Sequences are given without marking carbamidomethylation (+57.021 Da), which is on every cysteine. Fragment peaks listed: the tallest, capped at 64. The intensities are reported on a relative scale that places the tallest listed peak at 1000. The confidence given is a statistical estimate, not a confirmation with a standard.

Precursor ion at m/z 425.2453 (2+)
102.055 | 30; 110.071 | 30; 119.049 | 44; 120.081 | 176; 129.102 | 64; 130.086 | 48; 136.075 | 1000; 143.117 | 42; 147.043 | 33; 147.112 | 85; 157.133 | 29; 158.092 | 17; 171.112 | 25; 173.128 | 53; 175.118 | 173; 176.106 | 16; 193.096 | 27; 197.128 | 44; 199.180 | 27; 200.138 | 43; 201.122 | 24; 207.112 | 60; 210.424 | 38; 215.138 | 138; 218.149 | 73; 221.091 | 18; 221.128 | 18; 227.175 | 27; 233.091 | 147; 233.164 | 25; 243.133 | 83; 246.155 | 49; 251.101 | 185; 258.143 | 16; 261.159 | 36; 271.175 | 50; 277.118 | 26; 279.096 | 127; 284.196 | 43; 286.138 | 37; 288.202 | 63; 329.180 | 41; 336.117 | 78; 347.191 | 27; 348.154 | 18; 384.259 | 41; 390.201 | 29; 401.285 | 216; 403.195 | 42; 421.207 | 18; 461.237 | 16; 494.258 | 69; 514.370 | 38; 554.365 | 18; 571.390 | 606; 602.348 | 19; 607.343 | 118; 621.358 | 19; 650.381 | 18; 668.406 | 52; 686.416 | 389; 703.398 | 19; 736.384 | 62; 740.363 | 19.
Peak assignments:
- y1, 175.118
- y2, 288.202
- y3, 401.285
- y4, 514.370
- y5, 571.390
- y6, 686.416
- b2, 279.096
- b3, 336.117
- y1-NH3, 158.092
- y2-NH3, 271.175
- y3-NH3, 384.259
- y5-NH3, 554.365
- y6-H2O, 668.406
- a2, 251.101
- GI-CO internal, 143.117
- GI internal, 171.112
- II-CO internal, 199.180
- II internal, 227.175
- GII internal, 284.196
- DGI internal, 286.138
- imm. Y, 136.075
Shortlist:
#1 YDGIILR - almost certain, 99%
Modified residues: none; Intensity explained: 62%; Bond coverage: 6 of 6; Protein: Large ribosomal subunit protein uL5 (LOC116292139, A0A6P8HRE4); Residues: 168-174

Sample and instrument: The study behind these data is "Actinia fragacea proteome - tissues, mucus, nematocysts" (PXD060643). The sample originates from Actinia fragacea. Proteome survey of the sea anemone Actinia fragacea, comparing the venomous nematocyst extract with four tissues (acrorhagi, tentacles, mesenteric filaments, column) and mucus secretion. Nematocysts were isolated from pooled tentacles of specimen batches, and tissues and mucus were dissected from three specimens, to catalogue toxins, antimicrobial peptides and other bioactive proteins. Recorded for this sample: extract: SDT buffer protein extract, trypsin digest. Proteolysis was carried out with trypsin. The instrument was Q Exactive HF.